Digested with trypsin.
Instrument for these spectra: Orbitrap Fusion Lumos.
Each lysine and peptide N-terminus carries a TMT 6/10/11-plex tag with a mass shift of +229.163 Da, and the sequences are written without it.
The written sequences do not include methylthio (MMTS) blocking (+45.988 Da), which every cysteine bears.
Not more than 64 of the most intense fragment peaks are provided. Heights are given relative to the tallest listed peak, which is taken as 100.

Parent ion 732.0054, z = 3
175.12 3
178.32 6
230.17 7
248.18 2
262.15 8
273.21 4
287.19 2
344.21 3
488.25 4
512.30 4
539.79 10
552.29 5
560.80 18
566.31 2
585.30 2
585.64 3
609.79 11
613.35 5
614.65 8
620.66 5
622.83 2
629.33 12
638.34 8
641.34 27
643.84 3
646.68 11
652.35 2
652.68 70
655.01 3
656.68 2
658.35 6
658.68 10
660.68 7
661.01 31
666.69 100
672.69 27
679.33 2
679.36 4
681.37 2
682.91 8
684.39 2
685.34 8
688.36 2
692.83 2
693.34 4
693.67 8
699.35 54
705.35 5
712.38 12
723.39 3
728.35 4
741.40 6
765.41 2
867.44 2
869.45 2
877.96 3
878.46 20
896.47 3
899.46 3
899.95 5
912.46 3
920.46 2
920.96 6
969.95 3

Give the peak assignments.
175.12 [y1]; 262.15 [y2]; 488.25 [y4]; 741.40 [y6]; 609.79 [y10++]; 287.19 [b1]; 344.21 [b2]; 512.30 [b4]; 641.34 [b5]; 712.38 [b6]; 723.39 [y6-H2O]; 867.44 [y8-H3PO4]; 560.80 [y10-H3PO4++]; 692.83 [y12-H3PO4++]; 728.35 [y13-H3PO4++]; 878.46 [b8-H3PO4]; 566.31 [b10-H3PO4++]; 613.35 [a5]; 684.39 [a6]; 699.35 [precursor-H3PO4+++]; 230.17 [intact tag]

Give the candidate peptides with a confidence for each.
* GGPAEAPS(ph)PRGS(ph)PRPESR - 0.98

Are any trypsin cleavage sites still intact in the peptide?
1: after R10.